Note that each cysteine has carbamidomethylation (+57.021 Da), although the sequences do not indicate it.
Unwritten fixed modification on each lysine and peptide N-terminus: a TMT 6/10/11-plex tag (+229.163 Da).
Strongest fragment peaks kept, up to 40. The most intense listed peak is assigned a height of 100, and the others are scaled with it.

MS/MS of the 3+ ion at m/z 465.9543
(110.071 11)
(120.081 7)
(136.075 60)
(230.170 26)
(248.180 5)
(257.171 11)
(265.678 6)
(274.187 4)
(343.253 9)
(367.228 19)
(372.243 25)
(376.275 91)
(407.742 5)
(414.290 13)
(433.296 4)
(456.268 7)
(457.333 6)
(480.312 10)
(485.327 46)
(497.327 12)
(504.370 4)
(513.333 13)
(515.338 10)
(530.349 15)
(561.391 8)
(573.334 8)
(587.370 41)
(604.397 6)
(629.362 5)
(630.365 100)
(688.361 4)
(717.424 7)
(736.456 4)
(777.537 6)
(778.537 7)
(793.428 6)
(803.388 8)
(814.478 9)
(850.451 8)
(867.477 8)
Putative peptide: AAIPPGFHK, firm, 99%
Monoisotopic mass: 1394.8440 Da
Error: -2.1 ppm
Source protein: Putative lipid-binding protein (CTHT_0056130, G0SC68)
Species: Chaetomium thermophilum
Neutral mass: 1394.841 Da
Ion assignments:
(110.071 11) = imm H
(120.081 7) = imm F
(136.075 60) = ?
(230.170 26) = cleaved tag
(248.180 5) = ?
(257.171 11) = y2^2
(265.678 6) = ?
(274.187 4) = ?
(343.253 9) = ?
(367.228 19) = ?
(372.243 25) = b2
(376.275 91) = y1
(407.742 5) = y5^2
(414.290 13) = ?
(433.296 4) = ?
(456.268 7) = y6^2
(457.333 6) = a3
(480.312 10) = ?
(485.327 46) = b3
(497.327 12) = ?
(504.370 4) = ?
(513.333 13) = y2
(515.338 10) = ?
(530.349 15) = ?
(561.391 8) = ?
(573.334 8) = ?
(587.370 41) = ?
(604.397 6) = ?
(629.362 5) = ?
(630.365 100) = ?
(688.361 4) = ?
(717.424 7) = y4
(736.456 4) = b6
(777.537 6) = ?
(778.537 7) = ?
(793.428 6) = ?
(803.388 8) = ?
(814.478 9) = y5
(850.451 8) = ?
(867.477 8) = ?

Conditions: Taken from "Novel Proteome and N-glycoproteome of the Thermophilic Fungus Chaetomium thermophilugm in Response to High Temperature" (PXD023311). Species: Thermochaetoides thermophila. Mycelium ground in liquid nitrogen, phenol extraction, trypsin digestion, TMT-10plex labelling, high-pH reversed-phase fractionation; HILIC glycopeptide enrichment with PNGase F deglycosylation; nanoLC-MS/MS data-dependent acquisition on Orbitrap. Recorded for this sample: strain: CGMCC 3.17990; material: mycelium; medium: CCM medium; time: 3 days growth; temperature: 30, 50 and 55 °C mixed in one TMT set; fraction: 5. The proteins were cleaved with trypsin. Precursors were fragmented using HCD; instrument: Q Exactive Plus.